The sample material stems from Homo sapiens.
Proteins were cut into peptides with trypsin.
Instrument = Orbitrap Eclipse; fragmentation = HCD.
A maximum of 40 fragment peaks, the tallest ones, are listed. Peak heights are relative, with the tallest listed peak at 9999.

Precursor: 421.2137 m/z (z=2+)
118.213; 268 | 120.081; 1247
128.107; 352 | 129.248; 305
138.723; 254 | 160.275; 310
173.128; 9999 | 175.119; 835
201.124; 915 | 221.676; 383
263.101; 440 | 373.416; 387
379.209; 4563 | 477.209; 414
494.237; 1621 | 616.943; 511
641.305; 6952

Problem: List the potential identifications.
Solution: SIFDGFR (99%)

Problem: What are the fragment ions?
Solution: F immonium 120.081, a2 173.128, y1 175.119, b2 201.124, FD internal 263.101, y3 379.209, y4-NH3 477.209, y4 494.237, y5 641.305

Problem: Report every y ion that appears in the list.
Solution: y1, y3, y4 and y5.